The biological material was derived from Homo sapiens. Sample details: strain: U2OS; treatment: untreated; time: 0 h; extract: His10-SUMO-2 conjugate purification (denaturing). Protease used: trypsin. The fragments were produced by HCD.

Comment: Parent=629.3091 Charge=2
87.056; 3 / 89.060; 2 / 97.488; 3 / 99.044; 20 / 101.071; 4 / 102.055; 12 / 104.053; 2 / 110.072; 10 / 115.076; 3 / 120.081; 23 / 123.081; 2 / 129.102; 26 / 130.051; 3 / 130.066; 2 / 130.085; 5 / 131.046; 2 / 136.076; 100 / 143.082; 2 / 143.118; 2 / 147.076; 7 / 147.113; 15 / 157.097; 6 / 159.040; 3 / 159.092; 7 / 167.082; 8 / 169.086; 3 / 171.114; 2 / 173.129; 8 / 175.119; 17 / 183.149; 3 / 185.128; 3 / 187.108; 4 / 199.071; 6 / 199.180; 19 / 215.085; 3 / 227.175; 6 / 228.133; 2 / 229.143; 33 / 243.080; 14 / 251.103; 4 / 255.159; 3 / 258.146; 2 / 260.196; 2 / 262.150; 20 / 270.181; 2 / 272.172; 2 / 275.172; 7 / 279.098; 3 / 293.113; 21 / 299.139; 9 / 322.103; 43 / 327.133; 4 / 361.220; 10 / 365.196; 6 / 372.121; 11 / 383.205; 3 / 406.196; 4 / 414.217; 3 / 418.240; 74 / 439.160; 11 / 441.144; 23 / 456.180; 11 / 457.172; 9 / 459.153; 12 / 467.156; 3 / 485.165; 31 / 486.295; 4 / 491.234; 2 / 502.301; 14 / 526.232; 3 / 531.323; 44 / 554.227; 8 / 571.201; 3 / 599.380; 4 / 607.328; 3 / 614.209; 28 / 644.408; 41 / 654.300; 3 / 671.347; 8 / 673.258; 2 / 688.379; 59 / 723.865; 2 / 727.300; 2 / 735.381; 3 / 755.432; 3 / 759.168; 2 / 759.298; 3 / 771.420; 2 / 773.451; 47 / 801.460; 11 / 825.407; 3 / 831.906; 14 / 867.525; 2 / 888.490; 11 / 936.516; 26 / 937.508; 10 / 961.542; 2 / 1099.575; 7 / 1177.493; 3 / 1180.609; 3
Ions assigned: 175.119 y_1 | 262.150 y_2 | 361.220 y_3 | 418.240 y_4 | 531.323 y_5 | 644.408 y_6 | 773.451 y_7 | 936.516 y_8 | 1099.575 y_9 | 159.040 b_1 | 322.103 b_2 | 485.165 b_3 | 614.209 b_4 | 467.156 b_3-H2O | 131.046 a_1 | 457.172 a_3 | 129.102 internal-GV-CO | 143.118 internal-LG-CO | 157.097 internal-GV | 171.114 internal-LG | 187.108 internal-VS | 199.180 internal-IL-CO | 227.175 internal-IL | 270.181 internal-LGV | 293.113 internal-YE | 299.139 internal-YY-CO | 327.133 internal-YY | 406.196 internal-YEI | 456.180 internal-YYE | 102.055 imm E | 136.076 imm Y
Rank 1: (+43.01)-N(+0.98)YYEILGVSR 99%
Elemental formula: C56H84N14O19 | Theoretical neutral mass: 1256.6037 Da | Precursor mass error: -0.1 ppm | Organism: Homo sapiens | Order taken from the database: none